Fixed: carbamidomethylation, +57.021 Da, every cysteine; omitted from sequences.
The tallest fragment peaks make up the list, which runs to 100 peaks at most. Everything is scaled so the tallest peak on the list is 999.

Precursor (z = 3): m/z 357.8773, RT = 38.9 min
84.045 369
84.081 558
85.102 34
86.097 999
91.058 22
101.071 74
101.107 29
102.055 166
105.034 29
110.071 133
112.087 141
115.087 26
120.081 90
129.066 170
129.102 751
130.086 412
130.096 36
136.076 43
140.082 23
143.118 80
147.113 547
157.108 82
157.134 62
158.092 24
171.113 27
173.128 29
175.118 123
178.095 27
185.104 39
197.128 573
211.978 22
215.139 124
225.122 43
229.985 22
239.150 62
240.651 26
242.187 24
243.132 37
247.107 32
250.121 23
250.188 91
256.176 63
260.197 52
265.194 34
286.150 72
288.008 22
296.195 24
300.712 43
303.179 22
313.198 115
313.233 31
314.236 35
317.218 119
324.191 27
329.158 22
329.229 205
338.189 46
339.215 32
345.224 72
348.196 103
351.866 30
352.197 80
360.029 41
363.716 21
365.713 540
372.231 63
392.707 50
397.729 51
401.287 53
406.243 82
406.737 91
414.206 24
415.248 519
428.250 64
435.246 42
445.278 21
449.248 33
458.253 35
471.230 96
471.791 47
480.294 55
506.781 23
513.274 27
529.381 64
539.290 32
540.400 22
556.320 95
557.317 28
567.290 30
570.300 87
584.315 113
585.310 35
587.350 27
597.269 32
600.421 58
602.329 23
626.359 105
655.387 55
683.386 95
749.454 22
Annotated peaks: 84.045 immonium E-H2O; 84.081 immonium K-NH3; 86.097 immonium L/I; 101.071 immonium Q; 101.107 immonium K; 102.055 a1; 112.087 immonium R-NH3; 129.102 y1-H2O; 130.086 y1-NH3; 147.113 y1; 215.139 a2; 225.122 b2-H2O; 240.651 b4-H2O++; 242.187 y2-H2O; 243.132 b2; 260.197 y2; 317.218 y3; 324.191 b3-H2O; 352.197 precursor-NH3+++; 365.713 y6++; 406.243 y7-H2O++; 406.737 y7-NH3++; 414.206 int REQ; 415.248 y7++; 428.250 y4-NH3; 445.278 y4; 471.230 int REQG; 471.791 y8++; 480.294 b4-H2O; 513.274 int VREQ
Peptide call: EIVREQGLK
Certainty: 99%
PTMs: none; Calculated monoisotopic mass: 1070.6084 Da; Intensity explained: 59%; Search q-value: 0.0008; Protein: Tricarboxylate transport protein, mitochondrial (SLC25A1, P53007); Position in protein: 170-178; Protein's organism: Homo sapiens; Precursor neutral mass: 1070.610 Da

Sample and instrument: Species listed for the study: Homo sapiens and Mus musculus. Digestion protease: trypsin. Data acquired on Q Exactive.